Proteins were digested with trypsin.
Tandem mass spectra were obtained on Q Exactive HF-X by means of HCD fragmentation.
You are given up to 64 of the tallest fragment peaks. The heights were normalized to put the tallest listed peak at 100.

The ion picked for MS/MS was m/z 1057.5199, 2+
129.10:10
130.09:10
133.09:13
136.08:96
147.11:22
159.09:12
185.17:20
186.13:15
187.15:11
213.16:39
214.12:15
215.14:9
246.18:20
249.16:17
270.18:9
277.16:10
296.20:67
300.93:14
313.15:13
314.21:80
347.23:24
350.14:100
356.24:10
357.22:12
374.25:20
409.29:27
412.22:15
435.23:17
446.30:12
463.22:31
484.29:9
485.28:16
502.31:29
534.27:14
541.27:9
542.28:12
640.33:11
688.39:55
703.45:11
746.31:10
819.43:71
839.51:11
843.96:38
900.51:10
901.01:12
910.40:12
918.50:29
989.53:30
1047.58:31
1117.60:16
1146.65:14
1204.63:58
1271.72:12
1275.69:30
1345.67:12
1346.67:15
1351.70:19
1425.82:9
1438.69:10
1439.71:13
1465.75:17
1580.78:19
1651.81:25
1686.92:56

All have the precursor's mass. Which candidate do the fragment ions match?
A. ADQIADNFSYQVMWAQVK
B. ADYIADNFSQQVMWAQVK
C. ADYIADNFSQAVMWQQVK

Option: C; peptide: ADYIADNFSQAVMWQQVK. Matched b and y ions per candidate: 4 for A, 14 for B and 18 for C.

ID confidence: high, 99%
Annotation: {"129.10": "y1-H2O", "130.09": "y1-NH3", "136.08": "Y immonium", "147.11": "y1", "159.09": "W immonium", "246.18": "y2", "249.16": "int YI-CO", "277.16": "int YI", "350.14": "b3", "357.22": "y3-NH3", "374.25": "y3", "435.23": "a4", "463.22": "b4", "484.29": "y4-H2O", "485.28": "y4-NH3", "502.31": "y4", "534.27": "b5", "688.39": "y5", "746.31": "b7-NH3", "819.43": "y6", "910.40": "b8", "918.50": "y7", "989.53": "y8", "1117.60": "y9", "1204.63": "y10", "1351.70": "y11", "1465.75": "y12", "1580.78": "y13", "1651.81": "y14"}
Probably co-isolated: VITLPTNVEVSQEGTVVTVK [z=2] - b2 213.16, b3 314.21, y3 347.23, y4 446.30, y7 703.45, y10 1047.58, y11 1146.65, y12 1275.69, y16 1686.92